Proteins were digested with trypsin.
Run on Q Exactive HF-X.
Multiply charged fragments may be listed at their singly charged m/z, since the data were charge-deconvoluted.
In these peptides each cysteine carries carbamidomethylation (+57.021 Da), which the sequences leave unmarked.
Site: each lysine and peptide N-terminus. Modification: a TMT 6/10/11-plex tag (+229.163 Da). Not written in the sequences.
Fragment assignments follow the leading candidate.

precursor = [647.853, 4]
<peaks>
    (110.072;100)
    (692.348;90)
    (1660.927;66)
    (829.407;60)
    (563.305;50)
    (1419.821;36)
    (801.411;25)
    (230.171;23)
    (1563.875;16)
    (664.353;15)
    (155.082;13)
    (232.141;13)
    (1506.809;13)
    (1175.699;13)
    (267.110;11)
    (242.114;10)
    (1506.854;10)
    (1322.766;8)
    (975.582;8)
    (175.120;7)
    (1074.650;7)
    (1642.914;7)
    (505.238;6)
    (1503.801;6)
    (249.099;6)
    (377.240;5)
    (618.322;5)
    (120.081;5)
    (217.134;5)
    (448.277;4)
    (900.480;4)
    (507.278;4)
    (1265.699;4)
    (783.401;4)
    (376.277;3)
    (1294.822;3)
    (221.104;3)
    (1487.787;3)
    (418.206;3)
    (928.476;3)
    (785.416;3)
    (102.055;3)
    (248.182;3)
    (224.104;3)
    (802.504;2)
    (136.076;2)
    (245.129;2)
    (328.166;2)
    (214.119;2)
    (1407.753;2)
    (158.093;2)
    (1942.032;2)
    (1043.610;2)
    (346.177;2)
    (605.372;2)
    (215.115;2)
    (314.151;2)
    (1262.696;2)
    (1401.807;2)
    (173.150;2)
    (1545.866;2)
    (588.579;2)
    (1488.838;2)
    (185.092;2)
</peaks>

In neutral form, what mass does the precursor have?
It is 2587.383 Da, since (m/z − 1.00728) × 4 gives that value.

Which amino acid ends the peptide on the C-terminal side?
Arginine, i.e. R.

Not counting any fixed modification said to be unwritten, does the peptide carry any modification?
None.

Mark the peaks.
175.120 [y1] | 232.141 [y2] | 418.206 [y4] | 505.238 [y5] | 618.322 [y6] | 975.582 [y7] | 1074.650 [y8] | 1175.699 [y9] | 1322.766 [y10] | 1419.821 [y11] | 1506.854 [y12] | 1563.875 [y13] | 1660.927 [y14] | 507.278 [y17++++] | 377.240 [b1] | 448.277 [b2] | 563.305 [b3] | 692.348 [b4] | 829.407 [b5] | 928.476 [b6] | 158.093 [y1-NH3] | 215.115 [y2-NH3] | 1401.807 [y11-H2O] | 1488.838 [y12-H2O] | 1545.866 [y13-H2O] | 1642.914 [y14-H2O] | 664.353 [a4] | 801.411 [a5] | 900.480 [a6] | 155.082 [internal PG] | 185.092 [internal SP] | 217.134 [internal PF-CO] | 224.104 [internal PGS-H2O] | 242.114 [internal PGS] | 245.129 [internal PF] | 249.099 [internal EH-H2O] | 267.110 [internal EH] | 328.166 [internal PFT-H2O] | 346.177 [internal PFT] | 802.504 [internal PFTVK] | 102.055 [immonium E] | 110.072 [immonium H] | 120.081 [immonium F] | 230.171 [tag ion]

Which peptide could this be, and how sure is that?
FADEHVPGSPFTVKISGEGR
Est. probability: 99%